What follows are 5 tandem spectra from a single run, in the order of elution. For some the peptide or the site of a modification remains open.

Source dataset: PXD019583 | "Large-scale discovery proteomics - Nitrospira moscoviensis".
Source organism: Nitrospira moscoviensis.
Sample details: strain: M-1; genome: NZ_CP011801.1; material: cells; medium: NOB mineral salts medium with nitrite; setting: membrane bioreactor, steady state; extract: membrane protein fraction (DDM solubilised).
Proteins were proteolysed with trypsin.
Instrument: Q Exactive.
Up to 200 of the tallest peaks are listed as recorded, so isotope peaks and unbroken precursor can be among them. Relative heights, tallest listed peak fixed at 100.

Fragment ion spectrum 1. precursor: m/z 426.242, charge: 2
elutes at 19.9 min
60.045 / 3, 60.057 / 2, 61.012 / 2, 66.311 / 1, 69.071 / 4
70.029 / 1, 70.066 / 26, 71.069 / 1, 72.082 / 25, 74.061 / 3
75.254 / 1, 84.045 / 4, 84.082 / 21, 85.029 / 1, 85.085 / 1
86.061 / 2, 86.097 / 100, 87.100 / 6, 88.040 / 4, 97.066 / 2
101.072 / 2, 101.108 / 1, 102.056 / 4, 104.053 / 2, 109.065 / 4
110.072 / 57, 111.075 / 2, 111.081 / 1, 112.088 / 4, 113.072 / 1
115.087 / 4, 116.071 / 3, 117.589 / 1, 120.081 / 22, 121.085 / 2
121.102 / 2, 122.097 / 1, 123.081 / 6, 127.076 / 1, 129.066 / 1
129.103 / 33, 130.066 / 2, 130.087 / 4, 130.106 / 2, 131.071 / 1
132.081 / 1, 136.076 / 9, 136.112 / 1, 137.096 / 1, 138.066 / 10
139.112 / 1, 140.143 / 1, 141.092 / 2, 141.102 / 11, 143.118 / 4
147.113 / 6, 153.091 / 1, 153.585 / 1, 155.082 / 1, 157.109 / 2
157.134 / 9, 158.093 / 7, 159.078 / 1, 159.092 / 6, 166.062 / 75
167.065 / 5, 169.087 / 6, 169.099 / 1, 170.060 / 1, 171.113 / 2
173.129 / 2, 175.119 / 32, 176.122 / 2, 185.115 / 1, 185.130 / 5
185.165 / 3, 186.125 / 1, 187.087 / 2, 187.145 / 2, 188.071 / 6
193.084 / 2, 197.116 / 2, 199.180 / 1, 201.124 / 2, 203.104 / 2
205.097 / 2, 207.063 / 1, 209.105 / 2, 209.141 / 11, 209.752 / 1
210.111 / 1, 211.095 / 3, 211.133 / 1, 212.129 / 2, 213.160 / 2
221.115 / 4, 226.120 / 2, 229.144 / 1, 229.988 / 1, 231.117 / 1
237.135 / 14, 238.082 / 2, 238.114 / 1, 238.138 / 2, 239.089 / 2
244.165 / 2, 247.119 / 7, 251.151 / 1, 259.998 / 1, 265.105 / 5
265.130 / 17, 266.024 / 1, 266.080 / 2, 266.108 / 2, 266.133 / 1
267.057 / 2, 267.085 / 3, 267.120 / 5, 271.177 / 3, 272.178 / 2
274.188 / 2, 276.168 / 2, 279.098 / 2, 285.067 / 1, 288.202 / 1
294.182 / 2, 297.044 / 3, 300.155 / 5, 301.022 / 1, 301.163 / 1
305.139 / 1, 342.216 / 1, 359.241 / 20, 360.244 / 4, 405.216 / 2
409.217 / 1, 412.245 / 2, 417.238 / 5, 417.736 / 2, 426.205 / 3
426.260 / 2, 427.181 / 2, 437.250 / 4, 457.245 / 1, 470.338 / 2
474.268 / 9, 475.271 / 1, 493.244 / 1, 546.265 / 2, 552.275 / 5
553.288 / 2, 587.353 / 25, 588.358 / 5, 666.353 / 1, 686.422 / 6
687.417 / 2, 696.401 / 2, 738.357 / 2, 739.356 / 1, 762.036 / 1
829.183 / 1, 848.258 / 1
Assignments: imm. V at 72.082 | imm. L/I at 86.097 | imm. L/I M+1 at 87.100 | imm. D at 88.040 | imm. H at 110.072 | imm. H M+1 at 111.075 | imm. R-NH3 at 112.088 | a(1)+ at 138.066 | y(1)-H2O+ at 157.109 | internal-AL-CO at 157.134 | y(1)-NH3+ at 158.093 | b(1)+ at 166.062 | b(1)+ M+1 at 167.065 | y(1)+ at 175.119 | y(1)+ M+1 at 176.122 | internal-AL at 185.130 | internal-VL-CO at 185.165 | internal-VL at 213.160 | a(2)+ at 237.135 | a(2)+ M+1 at 238.138 | b(2)-H2O+ at 247.119 | b(2)+ at 265.130 | y(2)-NH3+ at 271.177 | y(2)+ at 288.202 | y(5)++ at 294.182 | internal-LDA at 300.155 | y(3)-NH3+ at 342.216 | y(3)+ at 359.241 | y(3)+ M+1 at 360.244 | parent-H2O++ at 417.238 | parent-H2O++ M+1 at 417.736 | y(4)-NH3+ at 457.245 | y(4)+ at 474.268 | y(4)+ M+1 at 475.271 | b(4)+ at 493.244 | b(5)-H2O+ at 546.265 | y(5)+ at 587.353 | y(5)+ M+1 at 588.358 | y(6)+ at 686.422
Proposed peptide: (+27.99)-HVLDALR
Reliability: probable, 90%
Calculated monoisotopic mass: 850.4661 Da; Residues the ladder does not order: none

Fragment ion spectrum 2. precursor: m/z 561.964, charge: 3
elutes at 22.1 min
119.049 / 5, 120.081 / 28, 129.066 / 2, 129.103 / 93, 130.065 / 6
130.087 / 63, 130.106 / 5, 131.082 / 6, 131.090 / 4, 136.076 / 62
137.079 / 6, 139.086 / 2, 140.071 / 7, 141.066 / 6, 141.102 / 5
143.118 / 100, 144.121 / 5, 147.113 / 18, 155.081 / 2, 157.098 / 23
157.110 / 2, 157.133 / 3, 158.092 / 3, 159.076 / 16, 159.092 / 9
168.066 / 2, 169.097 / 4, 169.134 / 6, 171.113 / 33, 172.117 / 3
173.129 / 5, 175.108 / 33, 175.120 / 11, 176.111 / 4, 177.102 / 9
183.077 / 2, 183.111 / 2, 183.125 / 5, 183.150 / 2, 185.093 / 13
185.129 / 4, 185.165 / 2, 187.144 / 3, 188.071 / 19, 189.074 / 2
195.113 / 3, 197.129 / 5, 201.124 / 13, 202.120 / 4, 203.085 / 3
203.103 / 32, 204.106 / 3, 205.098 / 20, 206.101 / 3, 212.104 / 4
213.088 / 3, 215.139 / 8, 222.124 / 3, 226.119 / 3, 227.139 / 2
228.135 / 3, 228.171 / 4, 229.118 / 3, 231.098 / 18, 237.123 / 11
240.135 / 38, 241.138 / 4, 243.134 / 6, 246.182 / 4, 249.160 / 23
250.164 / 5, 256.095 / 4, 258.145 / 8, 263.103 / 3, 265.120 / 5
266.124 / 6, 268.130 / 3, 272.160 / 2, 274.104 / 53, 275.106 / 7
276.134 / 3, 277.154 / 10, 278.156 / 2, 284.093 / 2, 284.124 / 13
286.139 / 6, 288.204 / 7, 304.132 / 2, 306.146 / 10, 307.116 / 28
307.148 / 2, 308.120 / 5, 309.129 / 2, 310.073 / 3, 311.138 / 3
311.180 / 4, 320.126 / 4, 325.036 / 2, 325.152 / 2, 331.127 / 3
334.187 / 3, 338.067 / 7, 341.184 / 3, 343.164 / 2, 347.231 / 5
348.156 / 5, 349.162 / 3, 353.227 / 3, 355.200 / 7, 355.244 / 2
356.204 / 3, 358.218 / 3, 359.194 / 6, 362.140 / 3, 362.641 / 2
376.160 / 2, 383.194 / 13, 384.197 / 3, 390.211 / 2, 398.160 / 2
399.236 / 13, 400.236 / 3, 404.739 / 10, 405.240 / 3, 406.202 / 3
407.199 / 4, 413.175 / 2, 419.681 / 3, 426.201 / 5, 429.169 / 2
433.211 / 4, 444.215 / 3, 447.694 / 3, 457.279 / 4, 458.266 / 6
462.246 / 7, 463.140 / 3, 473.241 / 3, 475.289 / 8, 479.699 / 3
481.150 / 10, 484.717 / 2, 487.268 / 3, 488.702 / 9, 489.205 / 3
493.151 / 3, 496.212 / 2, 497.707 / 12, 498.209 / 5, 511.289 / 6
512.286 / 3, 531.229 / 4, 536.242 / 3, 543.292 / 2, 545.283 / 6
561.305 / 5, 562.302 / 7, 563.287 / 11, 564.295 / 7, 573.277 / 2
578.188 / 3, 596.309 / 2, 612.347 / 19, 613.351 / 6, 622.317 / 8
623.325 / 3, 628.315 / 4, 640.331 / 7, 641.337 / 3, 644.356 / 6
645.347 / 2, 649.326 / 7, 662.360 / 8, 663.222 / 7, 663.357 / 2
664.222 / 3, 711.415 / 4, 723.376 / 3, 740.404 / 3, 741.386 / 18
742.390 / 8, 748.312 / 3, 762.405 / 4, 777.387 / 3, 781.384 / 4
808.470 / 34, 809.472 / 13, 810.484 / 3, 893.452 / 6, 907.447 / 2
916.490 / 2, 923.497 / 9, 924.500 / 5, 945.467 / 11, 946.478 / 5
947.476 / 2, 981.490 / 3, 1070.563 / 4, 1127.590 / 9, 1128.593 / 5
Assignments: imm. F at 120.081 | y(1)-H2O+ at 129.103 | y(1)-NH3+ at 130.087 | y(1)-H2O+ M+1 at 130.106 | y(1)-NH3+ M+1 at 131.090 | a(2)+ at 143.118 | a(2)+ M+1 at 144.121 | y(1)+ at 147.113 | b(2)+ at 171.113 | b(2)+ M+1 at 172.117 | y(2)-H2O+ at 228.171 | internal-VTG-H2O at 240.135 | internal-VTG-H2O M+1 at 241.138 | y(2)+ at 246.182 | internal-TGD-H2O at 256.095 | internal-VTG at 258.145 | b(3)+ at 272.160 | internal-TGD at 274.104 | internal-TGD M+1 at 275.106 | internal-GDL at 286.139 | internal-GFD at 320.126 | internal-PVH at 334.187 | internal-GDLG at 343.164 | y(3)+ at 347.231 | y(7)++ at 404.739 | y(7)++ M+1 at 405.240 | b(5)-H2O+ at 426.201 | internal-DLGF at 433.211 | y(4)-H2O+ at 457.279 | y(4)-NH3+ at 458.266 | internal-PVHQ at 462.246 | y(4)+ at 475.289 | b(7)-H2O+ at 596.309 | y(5)+ at 612.347 | y(5)+ M+1 at 613.351 | internal-PVHQTV at 662.360 | y(6)+ at 711.415 | y(7)+ at 808.470 | y(7)+ M+1 at 809.472 | y(8)+ at 923.497 | y(8)+ M+1 at 924.500 | y(9)+ at 1070.563 | y(10)+ at 1127.590 | y(10)+ M+1 at 1128.593
Proposed peptide: AVTGDLGFDPVHQTVK
Reliability: secure, 99%
Calculated monoisotopic mass: 1682.8628 Da; Residues the ladder does not order: A1-V2, G4-L6

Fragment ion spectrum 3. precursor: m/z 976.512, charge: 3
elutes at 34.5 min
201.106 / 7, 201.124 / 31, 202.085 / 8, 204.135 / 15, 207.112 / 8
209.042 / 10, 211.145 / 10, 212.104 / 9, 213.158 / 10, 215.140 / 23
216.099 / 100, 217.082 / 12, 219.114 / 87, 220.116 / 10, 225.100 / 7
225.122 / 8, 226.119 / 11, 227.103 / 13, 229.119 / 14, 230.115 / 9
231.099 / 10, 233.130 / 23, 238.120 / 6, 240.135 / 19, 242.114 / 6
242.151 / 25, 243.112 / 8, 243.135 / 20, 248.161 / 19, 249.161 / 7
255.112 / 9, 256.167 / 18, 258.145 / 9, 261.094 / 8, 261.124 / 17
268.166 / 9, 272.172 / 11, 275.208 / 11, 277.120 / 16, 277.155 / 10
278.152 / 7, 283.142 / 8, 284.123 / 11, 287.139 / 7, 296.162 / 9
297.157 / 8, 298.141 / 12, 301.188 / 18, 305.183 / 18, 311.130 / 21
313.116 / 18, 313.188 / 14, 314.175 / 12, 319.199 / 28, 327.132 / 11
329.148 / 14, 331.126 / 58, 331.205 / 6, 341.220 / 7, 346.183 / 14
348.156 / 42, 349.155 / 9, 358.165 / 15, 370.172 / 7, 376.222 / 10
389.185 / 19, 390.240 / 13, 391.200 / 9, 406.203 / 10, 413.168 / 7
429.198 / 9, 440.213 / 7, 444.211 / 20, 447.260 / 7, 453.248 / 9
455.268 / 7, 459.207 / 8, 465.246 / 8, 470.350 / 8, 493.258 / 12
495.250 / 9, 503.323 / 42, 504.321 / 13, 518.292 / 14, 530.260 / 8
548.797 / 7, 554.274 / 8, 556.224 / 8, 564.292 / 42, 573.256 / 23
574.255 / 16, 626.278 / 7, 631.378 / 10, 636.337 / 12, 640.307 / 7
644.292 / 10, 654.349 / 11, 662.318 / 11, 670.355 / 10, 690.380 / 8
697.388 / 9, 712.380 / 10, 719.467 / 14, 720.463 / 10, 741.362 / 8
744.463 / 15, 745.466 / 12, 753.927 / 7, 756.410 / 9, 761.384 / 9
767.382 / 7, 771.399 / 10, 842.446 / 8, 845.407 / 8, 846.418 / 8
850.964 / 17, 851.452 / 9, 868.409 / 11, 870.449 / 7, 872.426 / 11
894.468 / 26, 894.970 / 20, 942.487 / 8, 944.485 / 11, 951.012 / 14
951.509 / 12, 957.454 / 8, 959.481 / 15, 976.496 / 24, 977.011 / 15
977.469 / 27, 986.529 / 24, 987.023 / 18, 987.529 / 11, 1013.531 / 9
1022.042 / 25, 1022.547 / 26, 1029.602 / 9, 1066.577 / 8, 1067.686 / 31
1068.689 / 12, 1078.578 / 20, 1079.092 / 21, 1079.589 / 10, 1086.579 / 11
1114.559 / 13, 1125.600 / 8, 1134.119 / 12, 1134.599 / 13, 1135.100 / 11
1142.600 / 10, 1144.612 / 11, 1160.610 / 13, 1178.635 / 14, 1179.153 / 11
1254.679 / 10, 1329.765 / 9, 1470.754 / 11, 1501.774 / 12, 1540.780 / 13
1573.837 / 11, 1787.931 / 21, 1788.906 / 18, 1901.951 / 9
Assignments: b(2)+ at 216.099 | internal-LSG-H2O at 240.135 | y(2)+ at 248.161 | internal-LAA at 256.167 | internal-LSG at 258.145 | internal-LEA-H2O at 296.162 | y(3)-H2O+ at 301.188 | b(3)-H2O+ at 313.116 | internal-AQL at 313.188 | internal-LEA at 314.175 | y(3)+ at 319.199 | internal-EAQ at 329.148 | b(3)+ at 331.126 | internal-DLE at 358.165 | y(4)+ at 390.240 | internal-DLEA at 429.198 | b(4)+ at 444.211 | internal-TDLE at 459.207 | y(5)+ at 503.323 | b(5)-NH3+ at 556.224 | b(5)+ at 573.256 | b(5)+ M+1 at 574.255 | b(6)-H2O+ at 626.278 | b(6)+ at 644.292 | y(17)-NH3++ at 842.446 | y(17)++ at 850.964 | b(8)-NH3+ at 868.409 | y(18)++ at 894.468 | y(18)++ M+1 at 894.970 | y(19)-NH3++ at 942.487 | y(19)++ at 951.012 | y(19)++ M+1 at 951.509 | y(20)++ at 986.529 | y(20)++ M+1 at 987.023 | y(20)++ M+2 at 987.529 | y(21)-NH3++ at 1013.531 | y(21)++ at 1022.042 | y(21)++ M+1 at 1022.547 | y(10)+ at 1029.602 | y(22)++ at 1078.578 | y(23)-NH3++ at 1134.119 | y(23)++ at 1142.600 | y(11)+ at 1144.612 | y(12)+ at 1329.765 | y(14)+ at 1501.774 | y(18)+ at 1787.931
Proposed peptide: NTDLEAQLAALSGAAGDK(+57.02)DRLAADLAATK
Reliability: uncertain, 50%
Alternatives: NTDLEAQLAALSGAAGDKD(+57.02)RLAADLAATK (outside chance, 15%)
Localization is not certain.

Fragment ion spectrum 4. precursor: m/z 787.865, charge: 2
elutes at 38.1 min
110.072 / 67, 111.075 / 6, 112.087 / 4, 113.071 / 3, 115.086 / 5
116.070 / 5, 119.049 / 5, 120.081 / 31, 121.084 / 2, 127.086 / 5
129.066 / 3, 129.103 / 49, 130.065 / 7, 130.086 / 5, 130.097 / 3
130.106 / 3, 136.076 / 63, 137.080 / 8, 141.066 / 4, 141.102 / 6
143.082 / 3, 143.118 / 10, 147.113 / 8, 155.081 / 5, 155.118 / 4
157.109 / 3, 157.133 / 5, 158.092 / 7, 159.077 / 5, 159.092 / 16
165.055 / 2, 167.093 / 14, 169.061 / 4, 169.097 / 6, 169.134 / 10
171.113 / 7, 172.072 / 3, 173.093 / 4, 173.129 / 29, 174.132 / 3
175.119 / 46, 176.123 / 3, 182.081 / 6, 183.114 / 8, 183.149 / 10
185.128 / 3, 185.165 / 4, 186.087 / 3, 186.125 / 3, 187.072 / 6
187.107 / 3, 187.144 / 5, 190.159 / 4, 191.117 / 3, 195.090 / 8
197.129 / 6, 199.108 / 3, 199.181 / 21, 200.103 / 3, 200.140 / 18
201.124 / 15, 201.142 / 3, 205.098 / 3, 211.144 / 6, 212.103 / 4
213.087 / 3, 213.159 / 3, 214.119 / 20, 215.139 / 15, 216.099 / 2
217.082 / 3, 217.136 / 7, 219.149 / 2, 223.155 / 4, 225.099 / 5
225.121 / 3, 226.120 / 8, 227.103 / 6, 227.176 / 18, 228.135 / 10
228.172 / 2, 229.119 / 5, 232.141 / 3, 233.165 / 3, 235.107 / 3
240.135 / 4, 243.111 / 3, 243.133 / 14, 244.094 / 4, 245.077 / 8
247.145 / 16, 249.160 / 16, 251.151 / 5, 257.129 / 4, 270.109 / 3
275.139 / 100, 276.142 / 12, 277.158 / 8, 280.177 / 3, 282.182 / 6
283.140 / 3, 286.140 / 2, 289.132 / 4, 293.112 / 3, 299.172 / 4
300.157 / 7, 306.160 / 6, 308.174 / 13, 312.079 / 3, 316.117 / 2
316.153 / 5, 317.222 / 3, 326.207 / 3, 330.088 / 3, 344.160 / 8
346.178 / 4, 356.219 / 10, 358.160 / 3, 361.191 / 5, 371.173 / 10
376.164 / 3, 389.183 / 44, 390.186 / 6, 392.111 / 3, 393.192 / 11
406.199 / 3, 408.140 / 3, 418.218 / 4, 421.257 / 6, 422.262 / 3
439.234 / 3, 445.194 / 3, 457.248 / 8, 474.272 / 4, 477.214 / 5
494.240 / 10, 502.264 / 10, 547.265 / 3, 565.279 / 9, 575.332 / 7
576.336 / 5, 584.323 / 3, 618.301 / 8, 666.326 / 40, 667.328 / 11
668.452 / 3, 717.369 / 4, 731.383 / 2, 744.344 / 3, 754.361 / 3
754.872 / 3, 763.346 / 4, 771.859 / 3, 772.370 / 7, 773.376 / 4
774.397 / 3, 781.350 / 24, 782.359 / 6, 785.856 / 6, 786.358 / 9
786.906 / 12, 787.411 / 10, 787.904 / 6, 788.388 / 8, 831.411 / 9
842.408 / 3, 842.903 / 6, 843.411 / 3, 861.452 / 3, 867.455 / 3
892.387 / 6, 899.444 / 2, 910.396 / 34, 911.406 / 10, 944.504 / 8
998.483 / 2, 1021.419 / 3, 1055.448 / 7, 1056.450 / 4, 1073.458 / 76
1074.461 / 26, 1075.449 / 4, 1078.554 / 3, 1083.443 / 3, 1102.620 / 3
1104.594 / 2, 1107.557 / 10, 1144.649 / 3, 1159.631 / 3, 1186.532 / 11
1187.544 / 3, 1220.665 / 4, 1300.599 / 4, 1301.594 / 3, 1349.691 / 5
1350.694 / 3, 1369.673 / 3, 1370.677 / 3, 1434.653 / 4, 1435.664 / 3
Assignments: imm. R-NH3 at 112.087 | imm. F at 120.081 | imm. F M+1 at 121.084 | imm. Y at 136.076 | imm. Y M+1 at 137.080 | internal-TA-H2O at 155.081 | y(1)-H2O+ at 157.109 | y(1)-NH3+ at 158.092 | internal-TA at 173.093 | y(1)+ at 175.119 | y(1)+ M+1 at 176.123 | internal-VN-CO at 186.125 | internal-NI-CO at 200.140 | internal-NI-CO M+1 at 201.142 | internal-VN at 214.119 | internal-DT at 217.082 | internal-NI at 228.135 | internal-ED at 245.077 | a(2)+ at 247.145 | b(2)-H2O+ at 257.129 | b(2)+ at 275.139 | b(2)+ M+1 at 276.142 | y(2)-NH3+ at 289.132 | internal-YE at 293.112 | y(2)+ at 306.160 | a(3)+ at 361.191 | b(3)-H2O+ at 371.173 | y(3)-NH3+ at 376.164 | b(3)+ at 389.183 | b(3)+ M+1 at 390.186 | y(3)+ at 393.192 | internal-IYE at 406.199 | internal-YED at 408.140 | a(4)+ at 474.272 | y(4)-NH3+ at 477.214 | y(4)+ at 494.240 | b(4)+ at 502.264 | y(5)-H2O+ at 547.265 | y(5)+ at 565.279 | y(6)+ at 666.326 | y(6)+ M+1 at 667.328 | y(7)-H2O+ at 763.346 | y(7)+ at 781.350 | y(7)+ M+1 at 782.359 | y(8)+ at 910.396 | y(8)+ M+1 at 911.406 | y(9)-H2O+ at 1055.448 | y(9)-H2O+ M+1 at 1056.450 | y(9)+ at 1073.458 | y(9)+ M+1 at 1074.461
Proposed peptide: (+27.99)-FVNIYEDTATSMR
Reliability: favoured, 75%

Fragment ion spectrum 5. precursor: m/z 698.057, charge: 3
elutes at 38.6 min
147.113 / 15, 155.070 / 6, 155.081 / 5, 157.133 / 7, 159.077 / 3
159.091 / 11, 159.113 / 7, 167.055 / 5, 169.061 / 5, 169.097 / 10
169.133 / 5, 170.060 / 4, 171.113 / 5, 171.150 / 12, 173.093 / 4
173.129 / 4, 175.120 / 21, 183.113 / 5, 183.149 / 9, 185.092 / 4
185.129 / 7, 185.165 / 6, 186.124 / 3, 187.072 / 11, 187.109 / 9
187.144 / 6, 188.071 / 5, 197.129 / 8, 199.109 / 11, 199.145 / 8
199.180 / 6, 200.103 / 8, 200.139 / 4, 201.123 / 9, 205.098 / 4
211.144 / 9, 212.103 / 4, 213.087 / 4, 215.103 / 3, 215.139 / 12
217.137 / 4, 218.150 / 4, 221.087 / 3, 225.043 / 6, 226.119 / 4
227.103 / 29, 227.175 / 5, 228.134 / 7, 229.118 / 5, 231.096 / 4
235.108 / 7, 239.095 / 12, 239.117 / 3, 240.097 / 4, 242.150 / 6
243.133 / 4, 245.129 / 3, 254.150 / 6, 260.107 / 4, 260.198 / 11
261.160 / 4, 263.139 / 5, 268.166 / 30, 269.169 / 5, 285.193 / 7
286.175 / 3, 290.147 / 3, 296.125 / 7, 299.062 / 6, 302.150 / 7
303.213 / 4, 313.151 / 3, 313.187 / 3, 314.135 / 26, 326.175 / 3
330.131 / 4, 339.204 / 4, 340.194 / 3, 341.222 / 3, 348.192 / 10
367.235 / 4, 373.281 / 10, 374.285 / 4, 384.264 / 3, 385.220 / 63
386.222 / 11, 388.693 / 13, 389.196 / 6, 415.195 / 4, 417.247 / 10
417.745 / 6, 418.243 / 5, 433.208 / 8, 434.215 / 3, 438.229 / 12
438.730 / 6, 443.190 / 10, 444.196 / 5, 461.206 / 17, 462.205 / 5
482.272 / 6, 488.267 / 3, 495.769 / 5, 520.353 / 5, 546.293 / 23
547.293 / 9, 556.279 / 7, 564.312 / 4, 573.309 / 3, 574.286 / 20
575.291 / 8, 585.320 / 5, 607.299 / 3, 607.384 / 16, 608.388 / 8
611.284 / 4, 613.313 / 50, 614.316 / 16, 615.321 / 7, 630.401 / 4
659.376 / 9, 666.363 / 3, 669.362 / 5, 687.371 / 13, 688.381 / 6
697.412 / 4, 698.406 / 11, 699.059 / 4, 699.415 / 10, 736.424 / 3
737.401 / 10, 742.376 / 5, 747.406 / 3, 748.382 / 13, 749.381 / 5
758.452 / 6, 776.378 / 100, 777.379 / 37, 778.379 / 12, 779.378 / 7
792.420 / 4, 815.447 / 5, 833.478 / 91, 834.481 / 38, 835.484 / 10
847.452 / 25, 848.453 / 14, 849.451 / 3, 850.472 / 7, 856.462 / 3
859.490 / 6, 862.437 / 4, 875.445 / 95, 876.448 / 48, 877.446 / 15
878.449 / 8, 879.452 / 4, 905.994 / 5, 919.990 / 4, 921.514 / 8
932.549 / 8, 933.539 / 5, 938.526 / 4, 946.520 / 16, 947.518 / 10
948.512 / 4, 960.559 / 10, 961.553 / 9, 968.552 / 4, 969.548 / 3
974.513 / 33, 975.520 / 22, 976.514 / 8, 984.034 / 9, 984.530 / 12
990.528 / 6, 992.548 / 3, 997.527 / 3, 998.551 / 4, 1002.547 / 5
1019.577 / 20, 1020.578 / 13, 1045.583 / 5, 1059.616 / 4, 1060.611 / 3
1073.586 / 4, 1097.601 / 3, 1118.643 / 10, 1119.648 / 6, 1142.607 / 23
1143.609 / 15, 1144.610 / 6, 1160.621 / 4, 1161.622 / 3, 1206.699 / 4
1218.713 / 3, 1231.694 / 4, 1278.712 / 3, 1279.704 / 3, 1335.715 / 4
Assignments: y(1)+ at 147.113 | internal-VS-CO at 159.113 | internal-VS-H2O at 169.097 | internal-VP-CO at 169.133 | internal-VV-CO at 171.150 | internal-DP-CO at 185.092 | internal-VS at 187.109 | y(3)++ at 187.144 | internal-VP at 197.129 | internal-PE-CO at 199.109 | internal-VV at 199.145 | internal-LL-CO at 199.180 | internal-ID-CO at 201.123 | internal-DP at 213.087 | internal-PE at 227.103 | internal-LL at 227.175 | internal-ID at 229.118 | internal-SF at 235.108 | y(2)+ at 260.198 | internal-FL at 261.160 | internal-YV at 263.139 | internal-VVS-H2O at 268.166 | internal-VVS-H2O M+1 at 269.169 | internal-VVS at 286.175 | internal-PES-H2O at 296.125 | internal-PES at 314.135 | internal-SFL at 348.192 | y(3)+ at 373.281 | y(3)+ M+1 at 374.285 | b(3)+ at 385.220 | b(3)+ M+1 at 386.222 | b(6)++ at 388.693 | b(6)++ M+1 at 389.196 | y(7)++ at 417.247 | y(7)++ M+1 at 417.745 | y(7)++ M+2 at 418.243 | b(7)++ at 438.229 | b(7)++ M+1 at 438.730 | internal-PESF at 461.206 | internal-PESF M+1 at 462.205 | b(4)+ at 482.272 | y(4)+ at 520.353 | internal-PESFL at 574.286 | internal-PESFL M+1 at 575.291 | a(5)+ at 585.320 | y(5)+ at 607.384 | y(5)+ M+1 at 608.388 | b(5)+ at 613.313 | b(5)+ M+1 at 614.316 | b(5)+ M+2 at 615.321 | internal-PESFLL at 687.371 | internal-PESFLL M+1 at 688.381 | y(6)+ at 736.424 | a(6)+ at 748.382 | a(6)+ M+1 at 749.381 | b(6)+ at 776.378 | b(6)+ M+1 at 777.379 | b(6)+ M+2 at 778.379 | b(6)+ M+3 at 779.378 | y(7)+ at 833.478 | y(7)+ M+1 at 834.481 | y(7)+ M+2 at 835.484 | a(7)+ at 847.452 | a(7)+ M+1 at 848.453 | a(7)+ M+2 at 849.451 | b(7)+ at 875.445 | b(7)+ M+1 at 876.448 | b(7)+ M+2 at 877.446 | b(7)+ M+3 at 878.449 | y(8)+ at 932.549 | a(8)+ at 946.520 | a(8)+ M+1 at 947.518 | b(8)+ at 974.513 | b(8)+ M+1 at 975.520 | y(9)-NH3+ at 1002.547 | y(9)+ at 1019.577 | y(9)+ M+1 at 1020.578 | a(9)+ at 1045.583 | b(9)+ at 1073.586 | y(10)+ at 1118.643 | y(10)+ M+1 at 1119.648 | b(10)-H2O+ at 1142.607 | b(10)-H2O+ M+1 at 1143.609 | b(10)-H2O+ M+2 at 1144.610 | b(10)+ at 1160.621 | b(10)+ M+1 at 1161.622
Proposed peptide: RIDPMYVVVSVPESFLLK
Reliability: secure, 99%
Calculated monoisotopic mass: 2091.1438 Da; Residues the ladder does not order: R1-D3